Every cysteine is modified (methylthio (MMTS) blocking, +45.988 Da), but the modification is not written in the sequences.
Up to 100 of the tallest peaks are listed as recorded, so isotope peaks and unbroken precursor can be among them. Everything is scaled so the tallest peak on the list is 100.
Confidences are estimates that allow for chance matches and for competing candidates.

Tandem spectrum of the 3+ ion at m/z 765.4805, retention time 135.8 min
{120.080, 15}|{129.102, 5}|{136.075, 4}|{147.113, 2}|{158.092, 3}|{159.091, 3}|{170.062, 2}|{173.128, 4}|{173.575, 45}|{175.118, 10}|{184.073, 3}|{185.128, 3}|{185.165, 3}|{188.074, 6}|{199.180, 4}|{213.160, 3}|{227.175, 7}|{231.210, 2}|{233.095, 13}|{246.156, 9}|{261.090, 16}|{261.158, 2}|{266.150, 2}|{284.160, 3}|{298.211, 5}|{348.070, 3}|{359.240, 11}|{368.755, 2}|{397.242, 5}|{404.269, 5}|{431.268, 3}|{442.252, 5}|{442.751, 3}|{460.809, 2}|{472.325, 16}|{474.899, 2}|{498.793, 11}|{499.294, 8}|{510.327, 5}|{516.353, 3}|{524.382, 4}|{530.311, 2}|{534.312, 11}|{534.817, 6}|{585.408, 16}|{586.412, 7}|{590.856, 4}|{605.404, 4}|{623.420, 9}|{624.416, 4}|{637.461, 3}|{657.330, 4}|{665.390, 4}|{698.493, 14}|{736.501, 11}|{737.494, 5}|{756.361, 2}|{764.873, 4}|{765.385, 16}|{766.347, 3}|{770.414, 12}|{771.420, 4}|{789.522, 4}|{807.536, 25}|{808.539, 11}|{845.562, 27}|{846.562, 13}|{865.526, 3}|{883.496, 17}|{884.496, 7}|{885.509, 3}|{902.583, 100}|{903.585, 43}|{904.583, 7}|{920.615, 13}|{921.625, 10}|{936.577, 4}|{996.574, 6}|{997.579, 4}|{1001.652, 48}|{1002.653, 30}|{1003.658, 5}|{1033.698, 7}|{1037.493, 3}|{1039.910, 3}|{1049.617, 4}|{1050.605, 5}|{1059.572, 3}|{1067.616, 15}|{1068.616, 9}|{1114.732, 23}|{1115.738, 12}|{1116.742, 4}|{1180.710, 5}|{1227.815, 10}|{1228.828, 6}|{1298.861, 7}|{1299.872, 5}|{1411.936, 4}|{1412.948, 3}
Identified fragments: 120.080 (imm(F)), 158.092 (y1-NH3+), 175.118 (y1+), 185.128 (int(LA)), 185.165 (int(VL-CO)), 199.180 (int(LL-CO)), 213.160 (int(VL)), 227.175 (int(LL)), 233.095 (a2+), 246.156 (y2+), 261.090 (b2+), 261.158 (int(FL)), 266.150 (int(PSV-H2O)), 284.160 (int(PSV)), 298.211 (int(LLA)), 359.240 (y3+), 397.242 (int(PSVL)), 431.268 (int(GFLL)), 472.325 (y4+), 510.327 (int(PSVLL)), 585.408 (y5+), 586.412 (y5+ 13C), 657.330 (b6+), 698.493 (y6+), 770.414 (b7+), 771.420 (b7+ 13C), 845.562 (y7+), 846.562 (y7+ 13C), 883.496 (b8+), 884.496 (b8+ 13C), 902.583 (y8+), 903.585 (y8+ 13C), 904.583 (y8+ 13C2), 996.574 (b9+), 997.579 (b9+ 13C), 1001.652 (y9+), 1002.653 (y9+ 13C), 1003.658 (y9+ 13C2), 1049.617 (b10-H2O+), 1067.616 (b10+), 1068.616 (b10+ 13C), 1114.732 (y10+), 1115.738 (y10+ 13C), 1116.742 (y10+ 13C2), 1180.710 (b11+), 1227.815 (y11+), 1228.828 (y11+ 13C), 1298.861 (y12+), 1299.872 (y12+ 13C), 1411.936 (y13+), 1412.948 (y13+ 13C)
Assignment: MEPSVLLLLALLVGFLLLLAR
Match confidence: 99%
Formula: C111H192N24O25S; Cleavages seen: 16 of 20; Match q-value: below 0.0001; Precursor neutral mass: 2293.420 Da; Order not fixed by the main ion series: M1-E2, P3-L6

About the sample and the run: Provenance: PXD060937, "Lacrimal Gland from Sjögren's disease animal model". The origin of the sample is Mus musculus. The digest was prepared with trypsin. Instrument and fragmentation method: Orbitrap Fusion ETD, HCD.